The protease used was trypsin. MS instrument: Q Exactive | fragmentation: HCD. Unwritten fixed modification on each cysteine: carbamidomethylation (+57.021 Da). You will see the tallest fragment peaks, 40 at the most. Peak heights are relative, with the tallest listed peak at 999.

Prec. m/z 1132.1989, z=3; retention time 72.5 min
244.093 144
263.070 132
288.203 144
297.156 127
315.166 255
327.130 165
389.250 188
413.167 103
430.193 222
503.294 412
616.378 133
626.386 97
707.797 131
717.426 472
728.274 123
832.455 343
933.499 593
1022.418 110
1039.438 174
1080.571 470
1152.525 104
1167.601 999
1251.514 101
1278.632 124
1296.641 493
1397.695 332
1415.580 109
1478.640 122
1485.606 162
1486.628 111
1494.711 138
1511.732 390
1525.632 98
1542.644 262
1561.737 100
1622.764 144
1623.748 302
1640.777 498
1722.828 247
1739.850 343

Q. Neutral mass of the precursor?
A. With 1.00728 as the proton mass, (m/z − 1.00728) × 3 = 3393.575 Da.

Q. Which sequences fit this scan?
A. NSLDFDSM[Oxidation]LLM[Oxidation]DAGIVENTESFTDTLNTLR, probability 99%

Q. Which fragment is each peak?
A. 244.093 [EN internal]; 263.070 [M[Oxidation]D internal]; 288.203 [y(2)]; 297.156 [b(3)-H2O]; 315.166 [b(3)]; 389.250 [y(3)]; 413.167 [b(4)-NH3]; 430.193 [b(4)]; 503.294 [y(4)]; 616.378 [y(5)]; 717.426 [y(6)]; 832.455 [y(7)]; 933.499 [y(8)]; 1022.418 [b(9)-NH3]; 1039.438 [b(9)]; 1080.571 [y(9)]; 1152.525 [b(10)]; 1167.601 [y(10)]; 1278.632 [y(11)-H2O]; 1296.641 [y(11)]; 1397.695 [y(12)]; 1478.640 [b(14)-CH4SO]; 1494.711 [y(13)-NH3]; 1511.732 [y(13)]; 1525.632 [b(14)-NH3]; 1542.644 [b(14)]; 1622.764 [y(14)-H2O]; 1623.748 [y(14)-NH3]; 1640.777 [y(14)]; 1722.828 [y(15)-NH3]; 1739.850 [y(15)]

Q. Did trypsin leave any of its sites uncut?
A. Zero.

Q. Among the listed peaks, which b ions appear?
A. b3, b4, b9, b10 and b14.

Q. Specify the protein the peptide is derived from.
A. AAA domain-containing protein (Cthe_0626, A3DD32, Acetivibrio thermocellus), residues 43 to 72.